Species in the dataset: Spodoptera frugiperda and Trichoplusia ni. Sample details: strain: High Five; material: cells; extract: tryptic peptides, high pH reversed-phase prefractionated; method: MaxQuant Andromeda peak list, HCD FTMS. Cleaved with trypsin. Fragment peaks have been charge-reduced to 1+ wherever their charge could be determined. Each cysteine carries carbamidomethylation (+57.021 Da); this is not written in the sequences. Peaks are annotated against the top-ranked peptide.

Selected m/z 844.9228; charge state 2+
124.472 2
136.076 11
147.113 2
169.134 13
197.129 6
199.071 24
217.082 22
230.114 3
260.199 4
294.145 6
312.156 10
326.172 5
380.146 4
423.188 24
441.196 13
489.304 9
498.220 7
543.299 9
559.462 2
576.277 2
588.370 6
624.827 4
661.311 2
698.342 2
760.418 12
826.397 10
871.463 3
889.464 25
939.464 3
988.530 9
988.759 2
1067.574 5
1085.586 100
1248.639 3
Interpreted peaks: 147.113 [y1 +K]; 260.199 [y2 +I]; 489.304 [y4 +TQ]; 588.370 [y5 +V]; 760.418 [y7 +GD]; 889.464 [y8 +E]; 988.530 [y9 +V]; 1085.586 [y10 +P]; 543.299 [y10++]; 1248.639 [y11 +Y]; 624.827 [y11++]; 312.156 [b3 +(pyro)-QLS]; 441.196 [b4 +E]; 871.463 [y8-H2O]; 1067.574 [y10-H2O]; 294.145 [b3-H2O]; 423.188 [b4-H2O]; 197.129 [a2]; 199.071 [int. SE-H2O]; 217.082 [int. SE]; 230.114 [int. TQ]; 326.172 [int. PVE]; 380.146 [int. SEY]; 498.220 [int. PVEGD]; 136.076 [Y immonium]
Proposed sequence: (pyro)-QLSEYPVEGDVTQIK
Confidence in the match: 0.99
PTMs: cyclisation to pyroglutamate on the N-terminus | Formula: C75H117N17O27 | Calculated monoisotopic mass: 1687.8305 Da | Intensity explained: 90% | Bonds covered: 10 of 14 | Protein: Nucleoporin Nup43 (LOC113496447, A0A7E5VT44) | Protein positions: 61-75 | Stretches of unproven order: Q1-S3, G9-D10, T12-Q13